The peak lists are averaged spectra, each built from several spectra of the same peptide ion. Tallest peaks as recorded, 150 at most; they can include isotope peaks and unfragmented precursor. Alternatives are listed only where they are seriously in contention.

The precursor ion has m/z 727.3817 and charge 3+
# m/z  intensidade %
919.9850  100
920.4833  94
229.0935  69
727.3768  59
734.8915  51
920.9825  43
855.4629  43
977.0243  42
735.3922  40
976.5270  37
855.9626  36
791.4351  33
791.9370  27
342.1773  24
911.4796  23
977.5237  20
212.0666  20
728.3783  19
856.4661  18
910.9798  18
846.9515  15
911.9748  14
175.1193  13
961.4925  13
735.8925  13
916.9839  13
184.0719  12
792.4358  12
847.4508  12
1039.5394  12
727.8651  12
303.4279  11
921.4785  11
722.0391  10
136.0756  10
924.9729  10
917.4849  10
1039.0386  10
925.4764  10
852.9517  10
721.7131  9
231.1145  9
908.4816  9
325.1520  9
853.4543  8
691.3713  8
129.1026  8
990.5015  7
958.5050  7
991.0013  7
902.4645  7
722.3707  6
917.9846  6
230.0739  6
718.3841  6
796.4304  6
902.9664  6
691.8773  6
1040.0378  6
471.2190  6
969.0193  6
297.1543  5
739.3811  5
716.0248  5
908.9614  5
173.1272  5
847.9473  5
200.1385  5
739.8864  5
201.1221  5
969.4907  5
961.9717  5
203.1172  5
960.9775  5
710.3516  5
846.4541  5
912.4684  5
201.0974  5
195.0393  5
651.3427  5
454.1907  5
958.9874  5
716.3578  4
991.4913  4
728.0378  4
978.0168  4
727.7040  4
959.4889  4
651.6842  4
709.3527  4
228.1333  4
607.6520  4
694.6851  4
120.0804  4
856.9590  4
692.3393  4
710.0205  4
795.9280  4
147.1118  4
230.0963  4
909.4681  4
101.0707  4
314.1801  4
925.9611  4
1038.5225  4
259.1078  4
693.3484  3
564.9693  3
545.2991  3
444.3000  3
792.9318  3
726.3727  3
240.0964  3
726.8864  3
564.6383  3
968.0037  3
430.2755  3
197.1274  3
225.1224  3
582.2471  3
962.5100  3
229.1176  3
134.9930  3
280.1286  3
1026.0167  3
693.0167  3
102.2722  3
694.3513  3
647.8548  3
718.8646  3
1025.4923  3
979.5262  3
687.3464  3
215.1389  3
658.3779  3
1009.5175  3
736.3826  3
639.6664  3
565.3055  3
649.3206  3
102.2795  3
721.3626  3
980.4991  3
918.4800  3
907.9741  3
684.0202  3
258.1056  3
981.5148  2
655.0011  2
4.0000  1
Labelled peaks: y1 +R at 175.1193, y3 +LR at 444.3000, y10(2+) at 647.8548, y11(2+) +S at 691.3713, y12(2+) +S at 734.8915, y13(2+) +I at 791.4351, y14(2+) +Q at 855.4629, y15(2+) +E at 919.9850, y16(2+) +I at 976.5270, b2 +NN at 229.0935, b3 +I at 342.1773, b4 +E at 471.2190, y14-H2O(2+) at 846.4541, y14-NH3(2+) at 846.9515, y15-H2O(2+) at 910.9798, y15-NH3(2+) at 911.4796, y16-NH3(2+) at 968.0037, b2-NH3 at 212.0666, b3-NH3 at 325.1520, b4-NH3 at 454.1907, b5-NH3 at 582.2471, a2 at 201.0974, a3 at 314.1801, p-NH3(3+) at 721.7131, p(3+) at 727.3768, IS-CO internal at 173.1272, IT-H2O internal at 197.1274, NI-CO internal at 200.1385, IS internal at 201.1221, IT internal at 215.1389, NI internal at 228.1333, EQ-H2O internal at 240.0964, EQ internal at 258.1056, immonium Q at 101.0707, immonium Y at 136.0756, b2 M+1 at 230.0963, y11(2+) M+1 at 691.8773, p-NH3(3+) M+1 at 722.0391, p-NH3(3+) M+2 at 722.3707, p(3+) M+1 at 727.7040, p(3+) M+2 at 728.0378, y12(2+) M+1 at 735.3922, y12(2+) M+2 at 735.8925, y12(2+) M+3 at 736.3826, y13(2+) M+1 at 791.9370, y13(2+) M+2 at 792.4358, y13(2+) M+3 at 792.9318, y14-NH3(2+) M+1 at 847.4508, y14-NH3(2+) M+2 at 847.9473, y14(2+) M+1 at 855.9626, y14(2+) M+2 at 856.4661, y14(2+) M+3 at 856.9590, y15-NH3(2+) M+1 at 911.9748, y15-NH3(2+) M+2 at 912.4684, y15(2+) M+1 at 920.4833, y15(2+) M+2 at 920.9825, y15(2+) M+3 at 921.4785, y16(2+) M+1 at 977.0243, y16(2+) M+2 at 977.5237, y16(2+) M+3 at 978.0168
Candidates:
1. NNIEQISSYKSEITELRR, probability 99%
Modifications: none; Calculated mass: 2179.1233 Da; Residues the ladder does not order: Y9-E15, L16-R17

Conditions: Organism: Escherichia coli. Fragmented by HCD.